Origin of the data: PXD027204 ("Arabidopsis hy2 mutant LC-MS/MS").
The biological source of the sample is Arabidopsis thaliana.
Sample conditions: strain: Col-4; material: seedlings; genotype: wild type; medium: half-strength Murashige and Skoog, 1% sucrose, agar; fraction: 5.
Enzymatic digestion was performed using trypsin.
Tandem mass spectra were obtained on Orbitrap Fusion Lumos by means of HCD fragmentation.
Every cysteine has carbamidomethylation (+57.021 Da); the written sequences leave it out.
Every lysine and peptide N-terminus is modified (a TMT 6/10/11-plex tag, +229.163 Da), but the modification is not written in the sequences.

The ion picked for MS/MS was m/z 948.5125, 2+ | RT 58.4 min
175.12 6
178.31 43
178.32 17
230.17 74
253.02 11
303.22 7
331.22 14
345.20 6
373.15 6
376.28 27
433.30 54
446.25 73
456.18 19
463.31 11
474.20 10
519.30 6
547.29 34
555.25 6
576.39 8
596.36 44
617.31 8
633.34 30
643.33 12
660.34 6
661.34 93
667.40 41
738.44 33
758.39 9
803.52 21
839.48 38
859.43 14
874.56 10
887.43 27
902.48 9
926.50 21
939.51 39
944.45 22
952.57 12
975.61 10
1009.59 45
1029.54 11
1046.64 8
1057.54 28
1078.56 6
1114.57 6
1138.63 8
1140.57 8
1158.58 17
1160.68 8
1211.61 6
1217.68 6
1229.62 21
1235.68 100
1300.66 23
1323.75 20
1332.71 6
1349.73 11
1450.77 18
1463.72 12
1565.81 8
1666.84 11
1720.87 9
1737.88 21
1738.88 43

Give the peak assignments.
376.28 is y1; 433.30 is y2; 596.36 is y3; 667.40 is y4; 738.44 is y5; 839.48 is y6; 952.57 is y7; 1009.59 is y8; 1138.63 is y9; 1235.68 is y10; 1349.73 is y11; 1450.77 is y12; 1565.81 is y13; 331.22 is b1; 446.25 is b2; 547.29 is b3; 661.34 is b4; 758.39 is b5; 887.43 is b6; 944.45 is b7; 1057.54 is b8; 1158.58 is b9; 1229.62 is b10; 1300.66 is b11; 1463.72 is b12; 1217.68 is y10-H2O; 1332.71 is y11-NH3; 643.33 is b4-H2O; 1140.57 is b9-H2O; 1211.61 is b10-H2O; 303.22 is a1; 519.30 is a3; 633.34 is a4; 859.43 is a6; 1029.54 is a8; 939.51 is precursor-H2O²⁺; 230.17 is whole tag

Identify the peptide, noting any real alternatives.
TDTNPEGLTAAYGK
Reliability: 0.99

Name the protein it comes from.
Uncharacterized protein (C24_LOCUS1658, A0A5S9UQ30), residues 159 to 172; the same sequence is also encoded elsewhere (other genes: 3).

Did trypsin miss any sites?
None present.

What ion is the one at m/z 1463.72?
m/z 1463.72 is identified as b12, representing the first 12 residues (TDTNPEGLTAAY), charge 1+.

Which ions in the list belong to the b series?
b1, b2, b3, b4, b5, b6, b7, b8, b9, b10, b11 and b12.